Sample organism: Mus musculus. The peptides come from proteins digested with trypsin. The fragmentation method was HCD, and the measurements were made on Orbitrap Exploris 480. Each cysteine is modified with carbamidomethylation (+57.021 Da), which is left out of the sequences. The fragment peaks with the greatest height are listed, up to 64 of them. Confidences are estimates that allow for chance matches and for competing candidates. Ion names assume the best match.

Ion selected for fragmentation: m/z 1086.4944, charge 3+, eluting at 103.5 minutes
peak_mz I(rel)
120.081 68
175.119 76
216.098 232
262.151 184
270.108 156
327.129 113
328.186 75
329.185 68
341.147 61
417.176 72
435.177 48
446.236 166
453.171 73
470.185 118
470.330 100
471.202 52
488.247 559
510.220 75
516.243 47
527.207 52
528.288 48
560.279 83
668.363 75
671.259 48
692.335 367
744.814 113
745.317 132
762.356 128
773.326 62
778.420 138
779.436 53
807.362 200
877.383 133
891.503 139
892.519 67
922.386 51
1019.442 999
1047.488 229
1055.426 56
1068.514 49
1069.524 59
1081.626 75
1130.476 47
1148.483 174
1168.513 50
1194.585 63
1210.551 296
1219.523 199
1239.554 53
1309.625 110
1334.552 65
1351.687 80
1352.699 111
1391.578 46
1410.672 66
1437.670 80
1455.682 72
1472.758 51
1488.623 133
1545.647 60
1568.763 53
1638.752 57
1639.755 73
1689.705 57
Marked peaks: 175.119 y1 +R, 262.151 y2 +S, 488.247 y4 +PE, 692.335 y6 +GF, 807.362 y7 +D, 922.386 y8 +D, 1019.442 y9 +P, 510.220 y9^2+, 1148.483 y10 +E, 1219.523 y11 +A, 1334.552 y12 +D, 1391.578 y13 +G, 1488.623 y14 +P, 744.814 y14^2+, 1545.647 y15 +G, 773.326 y15^2+, 1689.705 y17 +GS, 216.098 b2 +SQ, 329.185 b3 +L, 778.420 b7, 891.503 b8 +I, 1194.585 b11 +GMD, 1455.682 b14 +SSS, 1568.763 b15 +I, 1130.476 y10-18, 1437.670 b14-18, 270.108 int(PGD), 327.129 int(GPGD), 341.147 int(PGDA), 417.176 int(DGFP), 470.185 int(PGDAE), 120.081 immonium F, 745.317 y14^2+ isotope
Rank 1: SQLQALHIGMDSSSIGSGPGDAEPDDGFPESR
Estimated confidence: 99%
Calculated mass: 3256.4579 Da; Precursor error: +1.1 ppm; Intensity explained: 65%; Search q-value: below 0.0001; Protein: Rho-associated protein kinase 2 (Rock2, P70336); Residues: 1121-1152; Measured neutral mass: 3256.461 Da